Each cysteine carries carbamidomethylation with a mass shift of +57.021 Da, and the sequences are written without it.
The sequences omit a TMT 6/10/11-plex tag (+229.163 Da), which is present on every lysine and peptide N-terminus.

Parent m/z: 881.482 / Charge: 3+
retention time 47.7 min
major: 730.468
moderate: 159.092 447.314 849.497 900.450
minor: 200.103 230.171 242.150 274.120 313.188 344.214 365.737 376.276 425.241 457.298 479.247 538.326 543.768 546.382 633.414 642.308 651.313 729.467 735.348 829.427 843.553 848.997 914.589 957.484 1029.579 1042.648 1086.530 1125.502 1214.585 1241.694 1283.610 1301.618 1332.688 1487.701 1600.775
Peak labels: y1 = 376.276, y2 = 447.314, y3 = 546.382, y4 = 633.414, y5 = 730.468, y5(2+) = 365.737, y6 = 843.553, y7 = 914.589, y8 = 1042.648, b7 = 829.427, b9 = 957.484, b10 = 1086.530, b11 = 1214.585, b12 = 1301.618, b13 = 1487.701, b14 = 1600.775, b12-18 = 1283.610, int QA = 200.103, int IQ = 242.150, int SW = 274.120, int IQA = 313.188, imm(W) = 159.092, tag ion = 230.171
Sequence: ATGPSGEAGEQSWIQALPSVAK (99%)
Molecular formula: C111[13C]8H190N28[15N]2O37
Explained intensity: 66%
Bond coverage: 14 of 21
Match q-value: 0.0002
Observed mass: 2641.424 Da

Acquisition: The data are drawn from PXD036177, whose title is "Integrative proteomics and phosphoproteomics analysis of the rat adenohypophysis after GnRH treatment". The sample is from Rattus norvegicus. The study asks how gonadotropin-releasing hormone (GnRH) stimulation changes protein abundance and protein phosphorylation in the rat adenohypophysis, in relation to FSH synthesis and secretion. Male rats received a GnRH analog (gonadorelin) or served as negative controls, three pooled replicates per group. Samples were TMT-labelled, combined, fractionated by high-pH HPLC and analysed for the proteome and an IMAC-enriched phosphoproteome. Proteolysis was carried out with trypsin. The instrument in this experiment was Q Exactive HF; ions were fragmented by HCD.